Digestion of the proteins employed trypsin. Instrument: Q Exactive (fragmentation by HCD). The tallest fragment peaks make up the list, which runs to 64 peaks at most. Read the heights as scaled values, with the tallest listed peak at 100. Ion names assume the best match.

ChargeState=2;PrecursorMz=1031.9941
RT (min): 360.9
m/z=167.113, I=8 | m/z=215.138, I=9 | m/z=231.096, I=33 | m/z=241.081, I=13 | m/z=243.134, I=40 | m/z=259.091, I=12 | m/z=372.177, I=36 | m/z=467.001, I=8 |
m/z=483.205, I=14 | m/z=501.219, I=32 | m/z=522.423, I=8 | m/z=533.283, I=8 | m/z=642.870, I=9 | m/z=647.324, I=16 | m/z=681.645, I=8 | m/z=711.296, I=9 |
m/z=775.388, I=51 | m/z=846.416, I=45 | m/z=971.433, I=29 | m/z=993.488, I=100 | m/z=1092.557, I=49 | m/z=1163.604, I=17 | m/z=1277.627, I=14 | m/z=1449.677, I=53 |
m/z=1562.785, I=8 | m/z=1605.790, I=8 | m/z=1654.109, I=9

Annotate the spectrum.
533.283 (y4) | 647.324 (y5 +N) | 775.388 (y7 +GA) | 846.416 (y8 +A) | 993.488 (y9 +F) | 1092.557 (y10 +V) | 1163.604 (y11 +A) | 1277.627 (y12 +N) | 1449.677 (y14 +GD) | 1562.785 (y15 +L) | 243.134 (b2 +IE) | 372.177 (b3 +E) | 501.219 (b4 +E) | 971.433 (b9) | 483.205 (b4-H2O) | 215.138 (a2) | 231.096 (int. EE-CO) | 241.081 (int. EE-H2O) | 259.091 (int. EE)

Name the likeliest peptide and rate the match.
IEEELGDNAVFAGANFRNP (confidence 0.99)